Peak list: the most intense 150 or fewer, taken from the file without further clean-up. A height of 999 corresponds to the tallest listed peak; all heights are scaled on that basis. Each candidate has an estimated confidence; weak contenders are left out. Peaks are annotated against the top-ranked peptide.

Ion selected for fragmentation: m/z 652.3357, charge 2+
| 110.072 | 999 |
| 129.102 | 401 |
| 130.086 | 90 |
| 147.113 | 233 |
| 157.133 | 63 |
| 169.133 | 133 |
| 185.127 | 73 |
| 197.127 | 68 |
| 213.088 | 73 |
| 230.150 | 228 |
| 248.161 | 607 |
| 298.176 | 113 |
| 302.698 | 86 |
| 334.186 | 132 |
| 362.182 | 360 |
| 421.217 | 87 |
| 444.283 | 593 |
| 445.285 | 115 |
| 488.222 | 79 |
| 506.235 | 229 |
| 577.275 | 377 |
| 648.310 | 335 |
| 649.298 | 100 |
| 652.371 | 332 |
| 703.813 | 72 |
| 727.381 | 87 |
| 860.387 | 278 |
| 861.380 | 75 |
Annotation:
y1 +K 147.113
y2 +T 248.161
y4 +PV 444.283
b3 +[Gln->pyro-Glu]-QIH 362.182
b5 +SG 506.235
b6 +A 577.275
b7 +A 648.310
b9 +PD 860.387
y1-H2O 129.102
y1-NH3 130.086
y2-H2O 230.150
b5-H2O 488.222
a2 197.127
a3 334.186
int. PD 213.088
int. PVT 298.176
H immonium 110.072
y4+i 445.285
Best match: [Gln->pyro-Glu]-QIHSGAAPDPVTK
Certainty: confident
Chemical formula: C57H90N16O19; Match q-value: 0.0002; Observed mass: 1302.657 Da; Order taken from the database: Q1-H3, S4-G5, P8-D9, P10-V11

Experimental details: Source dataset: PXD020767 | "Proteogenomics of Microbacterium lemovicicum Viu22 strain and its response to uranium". Biological source: Microbacterium sp. LEw-1055. Experimental condition: strain: Viu22. The peptides come from proteins digested with trypsin. The data come from Q Exactive HF.